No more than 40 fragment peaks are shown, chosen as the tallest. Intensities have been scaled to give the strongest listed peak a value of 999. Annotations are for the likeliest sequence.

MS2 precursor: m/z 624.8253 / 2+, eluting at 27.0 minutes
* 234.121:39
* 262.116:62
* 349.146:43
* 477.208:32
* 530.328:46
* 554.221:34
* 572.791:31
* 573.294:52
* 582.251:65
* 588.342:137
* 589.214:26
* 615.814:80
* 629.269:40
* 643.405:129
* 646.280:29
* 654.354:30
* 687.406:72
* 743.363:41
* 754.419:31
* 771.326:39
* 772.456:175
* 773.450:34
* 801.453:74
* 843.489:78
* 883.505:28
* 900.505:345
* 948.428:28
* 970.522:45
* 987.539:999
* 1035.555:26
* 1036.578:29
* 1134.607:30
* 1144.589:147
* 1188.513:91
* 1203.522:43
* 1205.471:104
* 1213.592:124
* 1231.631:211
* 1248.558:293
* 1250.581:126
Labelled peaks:
  530.328 y5
  643.405 y6
  772.456 y7
  843.489 y8
  900.505 y9
  987.539 y10
  1134.607 y11
  262.116 b2
  349.146 b3
  477.208 b5
  970.522 y10-NH3
  589.214 b6-NH3
  234.121 a2
  615.814 precursor-H2O^2
First choice: NFSGAEINGLVK [99%]
Calculated monoisotopic mass: 1247.6510 Da
Precursor mass error: -12.0 ppm
Explained intensity: 52%
Bond coverage: 7 of 11
Taxon: Periconia digitata
Measured neutral mass: 1247.636 Da
Residues whose order the peaks leave open: N8-K12

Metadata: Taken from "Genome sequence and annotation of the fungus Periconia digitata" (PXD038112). Biological source: Periconia digitata. Experimental condition: strain: Y3 (CNCM I-4278); material: mycelium. Digest: trypsin. The peptides were measured on timsTOF Pro.